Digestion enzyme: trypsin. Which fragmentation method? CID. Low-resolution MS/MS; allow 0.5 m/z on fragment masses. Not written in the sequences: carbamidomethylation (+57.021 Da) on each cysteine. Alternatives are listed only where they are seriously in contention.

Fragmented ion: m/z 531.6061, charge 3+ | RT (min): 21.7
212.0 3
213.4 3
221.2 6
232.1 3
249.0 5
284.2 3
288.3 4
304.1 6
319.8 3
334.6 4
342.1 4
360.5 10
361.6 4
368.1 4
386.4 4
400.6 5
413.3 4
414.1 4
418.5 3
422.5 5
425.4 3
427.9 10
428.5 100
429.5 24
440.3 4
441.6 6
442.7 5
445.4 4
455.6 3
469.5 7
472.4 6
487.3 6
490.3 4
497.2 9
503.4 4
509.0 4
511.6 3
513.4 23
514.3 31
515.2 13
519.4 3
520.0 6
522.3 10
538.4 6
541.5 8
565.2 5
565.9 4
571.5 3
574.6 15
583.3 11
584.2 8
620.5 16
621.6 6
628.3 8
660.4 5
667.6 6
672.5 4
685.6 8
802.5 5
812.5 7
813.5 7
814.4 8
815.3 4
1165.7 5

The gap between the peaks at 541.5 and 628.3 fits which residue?
The gap amounts to 86.8; the matching residue is serine (S) at residue mass 87.0.

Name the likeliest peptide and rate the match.
GTHEIPDGTGSLPVGR (99%)

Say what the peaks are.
[(422.5, "y9++"), (425.4, "b4+"), (428.5, "y4+"), (429.5, "y4+ isotope"), (538.4, "b5+"), (541.5, "y5+"), (574.6, "b12-H2O++"), (583.3, "b12++"), (628.3, "y6+"), (685.6, "y7+"), (1165.7, "b12+")]

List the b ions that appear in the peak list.
b4, b5 and b12.

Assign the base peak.
For m/z 428.5, the assignment is y4+: the last 4 residues (PVGR), charge 1+.

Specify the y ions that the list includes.
y4, y5, y6, y7 and y9.